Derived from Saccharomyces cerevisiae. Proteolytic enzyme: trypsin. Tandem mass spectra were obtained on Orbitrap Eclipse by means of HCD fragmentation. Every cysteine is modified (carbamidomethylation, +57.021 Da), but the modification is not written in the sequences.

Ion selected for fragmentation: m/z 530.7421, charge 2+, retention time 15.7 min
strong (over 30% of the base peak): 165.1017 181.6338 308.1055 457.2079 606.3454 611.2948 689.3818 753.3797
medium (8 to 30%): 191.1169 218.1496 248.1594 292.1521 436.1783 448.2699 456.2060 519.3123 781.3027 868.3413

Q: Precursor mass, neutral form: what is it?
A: It comes to 1059.470 Da, via (m/z − 1.00728) × 2.

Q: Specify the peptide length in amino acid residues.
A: The peptide has 9 residues.

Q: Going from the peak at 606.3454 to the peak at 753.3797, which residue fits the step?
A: The two peaks differ by 147.0343; this matches methionine (M) with oxidation, residue mass 147.0354.

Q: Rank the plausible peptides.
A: FCM(ox)SASLTK
Confidence: confident

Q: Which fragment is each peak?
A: 248.1594 [y2]; 519.3123 [y5]; 606.3454 [y6]; 753.3797 [y7]; 457.2079 [y8++]; 308.1055 [b2]; 689.3818 [y7-CH4SO]

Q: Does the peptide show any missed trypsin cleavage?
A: None.

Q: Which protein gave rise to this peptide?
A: Serine palmitoyltransferase 2 (LCB2, P40970), residues 497 to 505.

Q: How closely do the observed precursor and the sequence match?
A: The deviation from the calculated m/z of 530.7437 is -3.1 ppm.